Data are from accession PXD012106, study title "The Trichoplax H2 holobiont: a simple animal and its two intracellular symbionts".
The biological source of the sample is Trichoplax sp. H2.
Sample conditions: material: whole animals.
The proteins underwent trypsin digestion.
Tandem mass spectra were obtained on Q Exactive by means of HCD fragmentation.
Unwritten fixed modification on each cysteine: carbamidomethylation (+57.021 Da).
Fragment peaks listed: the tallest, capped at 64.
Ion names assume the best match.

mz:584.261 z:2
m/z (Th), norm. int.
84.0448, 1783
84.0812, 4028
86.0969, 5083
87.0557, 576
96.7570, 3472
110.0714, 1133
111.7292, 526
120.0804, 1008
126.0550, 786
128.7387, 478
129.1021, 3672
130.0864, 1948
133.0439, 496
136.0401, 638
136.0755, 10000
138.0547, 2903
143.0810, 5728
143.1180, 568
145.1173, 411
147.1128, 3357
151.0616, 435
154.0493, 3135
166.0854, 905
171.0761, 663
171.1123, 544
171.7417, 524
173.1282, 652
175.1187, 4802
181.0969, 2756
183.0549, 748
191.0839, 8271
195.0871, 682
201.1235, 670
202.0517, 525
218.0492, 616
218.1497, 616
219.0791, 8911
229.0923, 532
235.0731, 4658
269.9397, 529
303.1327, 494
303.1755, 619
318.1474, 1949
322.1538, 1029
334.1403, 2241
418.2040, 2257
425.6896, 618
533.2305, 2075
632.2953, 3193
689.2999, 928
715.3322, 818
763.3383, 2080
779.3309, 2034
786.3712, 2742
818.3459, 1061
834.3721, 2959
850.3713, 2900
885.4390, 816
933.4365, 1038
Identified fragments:
m/z 175.12: y1 +R
m/z 418.20: y3 +QD
m/z 533.23: y4 +D
m/z 632.30: y5 +V
m/z 763.34: y6 +M
m/z 834.37: y7 +A
m/z 933.44: y8 +V
m/z 235.07: b2 +SM[Oxidation]
m/z 334.14: b3 +V
m/z 171.08: b2-CH4SO
m/z 318.15: internal M[Oxidation]VA
m/z 84.04: immonium Q-NH3
Best hit: SM[Oxidation]VAMVDQDR
Est. probability: 70%
Other contenders: SMVAM[Oxidation]VDQDR 30%
Same sequence; the site is what is uncertain.
Protein: Calpain-3 (TRIADDRAFT_63582, B3RJS5) | Position in protein: 561-570 | Precursor neutral mass: 1166.507 Da